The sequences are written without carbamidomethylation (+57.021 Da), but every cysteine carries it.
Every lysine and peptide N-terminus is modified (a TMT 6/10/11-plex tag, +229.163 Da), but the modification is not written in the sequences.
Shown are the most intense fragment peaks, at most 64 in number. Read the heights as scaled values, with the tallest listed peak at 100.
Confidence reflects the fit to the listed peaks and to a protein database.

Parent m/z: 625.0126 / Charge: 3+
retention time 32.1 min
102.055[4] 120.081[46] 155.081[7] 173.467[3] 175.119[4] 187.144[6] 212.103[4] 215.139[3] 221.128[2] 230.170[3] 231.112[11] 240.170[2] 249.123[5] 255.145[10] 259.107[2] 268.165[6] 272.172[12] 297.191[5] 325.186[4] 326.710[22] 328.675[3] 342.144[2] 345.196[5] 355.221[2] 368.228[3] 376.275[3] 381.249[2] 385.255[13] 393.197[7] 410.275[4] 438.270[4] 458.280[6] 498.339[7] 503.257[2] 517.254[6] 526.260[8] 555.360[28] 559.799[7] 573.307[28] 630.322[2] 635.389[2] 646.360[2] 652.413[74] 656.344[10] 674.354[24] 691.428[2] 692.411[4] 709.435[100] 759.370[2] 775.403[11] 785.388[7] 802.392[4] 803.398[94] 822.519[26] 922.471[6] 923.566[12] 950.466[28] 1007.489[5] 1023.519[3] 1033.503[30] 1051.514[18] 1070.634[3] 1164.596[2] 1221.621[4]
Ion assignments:
175.119: y1 +R
272.172: y2 +P
385.255: y3 +L
498.339: y4 +I
555.360: y5 +G
652.413: y6 +P
326.710: y6^2
709.435: y7 +G
355.221: y7^2
822.519: y8 +L
923.566: y9 +T
1070.634: y10 +F
345.196: b1 +D
458.280: b2 +L
573.307: b3 +D
674.354: b4 +T
803.398: b5 +E
950.466: b6 +F
1051.514: b7 +T
1164.596: b8 +L
1221.621: b9 +G
255.145: y2-NH3
368.228: y3-NH3
635.389: y6-NH3
692.411: y7-NH3
656.344: b4-H2O
785.388: b5-H2O
1033.503: b7-H2O
646.360: a4
775.403: a5
922.471: a6
1023.519: a7
155.081: GP internal
187.144: TL-CO internal
212.103: GPG internal
215.139: TL internal
221.128: FT-CO internal
231.112: FT-H2O internal
249.123: FT internal
268.165: LGP internal
325.186: LGPG internal
381.249: PGIL internal
102.055: Imm-E
120.081: Imm-F
230.170: tag ion
Candidate peptides:
  DLDTEFTLGPGILPR (99%)
Formula: C82[13C]4H138N19[15N]O26
Share of listed intensity explained: 90%
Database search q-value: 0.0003
Organism: Chaetomium thermophilum
Order taken from the database: none

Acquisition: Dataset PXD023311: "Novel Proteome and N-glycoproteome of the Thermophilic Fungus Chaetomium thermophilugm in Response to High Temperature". Organism: Thermochaetoides thermophila. Sample details: strain: CGMCC 3.17990; material: mycelium; medium: CCM medium; time: 3 days growth; temperature: 30, 50 and 55 °C mixed in one TMT set; fraction: 18. Digestion enzyme: trypsin. MS2 spectra: HCD, acquired on Q Exactive Plus.